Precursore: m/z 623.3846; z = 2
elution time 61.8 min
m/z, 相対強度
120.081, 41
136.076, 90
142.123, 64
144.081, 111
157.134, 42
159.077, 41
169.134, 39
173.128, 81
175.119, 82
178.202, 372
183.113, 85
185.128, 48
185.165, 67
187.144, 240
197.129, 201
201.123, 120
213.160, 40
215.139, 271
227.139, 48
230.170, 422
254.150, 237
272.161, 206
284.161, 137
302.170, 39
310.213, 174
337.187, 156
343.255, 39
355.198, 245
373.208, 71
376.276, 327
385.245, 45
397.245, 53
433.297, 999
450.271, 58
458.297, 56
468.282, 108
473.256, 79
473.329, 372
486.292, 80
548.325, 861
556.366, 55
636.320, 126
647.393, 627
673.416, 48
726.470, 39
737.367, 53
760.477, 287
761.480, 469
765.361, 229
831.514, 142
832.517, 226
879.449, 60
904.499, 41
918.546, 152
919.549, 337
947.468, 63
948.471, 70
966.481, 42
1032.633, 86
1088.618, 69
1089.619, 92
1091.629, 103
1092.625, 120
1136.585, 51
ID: LTLSALVDGK(+229.16) [99%]
Monoisotopic mass: 1244.7543 Da
Cleavages seen: 8 of 9
Protein: Non-selective voltage-gated ion channel VDAC2 (Vdac2, Q60930)
Location: 269-278
Species: Mus musculus
Matched peaks:
mz,ion
433.297,y2
548.325,y3
647.393,y4
230.170,tag ion
376.276,y1
760.477,y5
215.139,b2
187.144,a2
254.150,LSA-H2O internal
272.161,LSA internal
197.129,b2-H2O
310.213,b3-H2O
918.546,y7
831.514,y6
284.161,TLS-H2O internal
201.123,LS internal
468.282,b5-H2O
183.113,LS-H2O internal
173.128,LS-CO internal
486.292,b5
373.208,TLSA internal
185.165,LV-CO internal
458.297,a5
397.245,b4-H2O
185.128,AL internal
385.245,LSAL internal
157.134,AL-CO internal
159.077,SA internal
213.160,LV internal
302.170,TLS internal

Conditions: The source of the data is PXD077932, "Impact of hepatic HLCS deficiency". Sample from Mus musculus. The sample: run type: fraction series; material: liver; genotype: Hlcs floxed; time: 24 h fasted; tmt mix: eGFP-injected control and iCre-injected Hlcs liver knockout; fraction: 5. Proteolysis: trypsin. The instrument was Orbitrap Fusion Lumos, and the fragmentation method was HCD.